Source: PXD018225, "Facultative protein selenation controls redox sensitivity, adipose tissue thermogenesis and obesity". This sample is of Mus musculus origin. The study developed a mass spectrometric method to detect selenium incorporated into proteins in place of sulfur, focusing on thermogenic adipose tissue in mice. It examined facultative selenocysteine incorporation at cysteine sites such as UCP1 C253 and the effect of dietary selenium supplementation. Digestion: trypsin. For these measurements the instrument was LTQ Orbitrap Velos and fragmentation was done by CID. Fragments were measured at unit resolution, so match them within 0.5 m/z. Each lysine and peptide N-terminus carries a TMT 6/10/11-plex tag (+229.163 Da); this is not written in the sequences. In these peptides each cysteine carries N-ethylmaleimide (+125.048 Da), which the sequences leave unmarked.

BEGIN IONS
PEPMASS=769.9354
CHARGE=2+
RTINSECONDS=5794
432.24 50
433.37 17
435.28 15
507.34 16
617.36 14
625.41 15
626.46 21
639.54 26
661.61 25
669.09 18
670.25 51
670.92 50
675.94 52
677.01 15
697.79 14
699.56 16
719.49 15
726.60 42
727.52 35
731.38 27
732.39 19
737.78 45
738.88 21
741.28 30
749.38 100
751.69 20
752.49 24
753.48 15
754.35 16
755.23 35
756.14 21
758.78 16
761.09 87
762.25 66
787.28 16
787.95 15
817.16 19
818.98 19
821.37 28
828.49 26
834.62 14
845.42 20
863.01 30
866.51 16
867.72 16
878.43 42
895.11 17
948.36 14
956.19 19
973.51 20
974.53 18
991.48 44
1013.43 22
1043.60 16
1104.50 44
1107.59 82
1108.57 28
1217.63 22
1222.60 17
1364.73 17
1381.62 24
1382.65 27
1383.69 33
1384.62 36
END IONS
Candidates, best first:
1) SDANNFLILFR (confident)
Modified residues: only the fixed ones
Elemental formula: C68[13C]4H112N17[15N]O19
Calculated monoisotopic mass: 1537.8456 Da
Intensity explained: 29%
Bond coverage: 9 of 10
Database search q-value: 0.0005
From protein: Calmodulin-regulated spectrin-associated protein 2 (Camsap2, Q8C1B1)
Organism: Mus musculus
Order not fixed by the main ion series: A3-N4
Marked peaks: 432.24 = b2; 433.37 = b2 13C; 435.28 = y3; 617.36 = b4; 731.38 = b5; 761.09 = p-H2O 2+; 878.43 = b6; 973.51 = b7-H2O; 991.48 = b7; 1104.50 = b8; 1107.59 = y9; 1108.57 = y9 13C; 1217.63 = b9; 1222.60 = y10; 1364.73 = b10